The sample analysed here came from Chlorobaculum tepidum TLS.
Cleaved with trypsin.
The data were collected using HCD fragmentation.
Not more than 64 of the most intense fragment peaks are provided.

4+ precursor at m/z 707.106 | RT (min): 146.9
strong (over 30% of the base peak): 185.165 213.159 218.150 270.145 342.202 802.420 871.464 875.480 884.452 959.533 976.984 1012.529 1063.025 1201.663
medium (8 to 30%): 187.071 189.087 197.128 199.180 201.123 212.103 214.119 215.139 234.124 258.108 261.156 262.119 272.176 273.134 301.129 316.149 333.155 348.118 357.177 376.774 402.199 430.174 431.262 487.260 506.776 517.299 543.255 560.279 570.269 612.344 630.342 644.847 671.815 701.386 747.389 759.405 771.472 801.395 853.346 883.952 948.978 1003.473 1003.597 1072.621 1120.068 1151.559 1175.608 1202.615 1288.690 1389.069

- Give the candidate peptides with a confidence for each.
  STVNWITAGEYSDILYHKTEEGIAK, 98%

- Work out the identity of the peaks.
  b2 189.087, y2-NH3 201.123, y2 218.150, internal AGE 258.108, b3-H2O 270.145, internal SDI 316.149, internal DIL 342.202, b4 402.199, y9++ 506.776, y5 517.299, b5-H2O 570.269, y11++ 644.847, y12++ 701.386, y7 747.389, y8 875.480, y15++ 883.952, y15++ isotope 884.452, y17++ 976.984, y19++ 1063.025, y10 1175.608, y11 1288.690

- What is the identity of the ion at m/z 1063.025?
  m/z 1063.025 = y19++; the last 19 residues (TAGEYSDILYHKTEEGIAK), charge 2+.

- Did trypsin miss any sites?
  The sequence shows 1: after K18.

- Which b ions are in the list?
  b2 and b4.

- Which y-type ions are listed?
  y2, y5, y7, y8, y9, y10, y11, y12, y15, y17 and y19.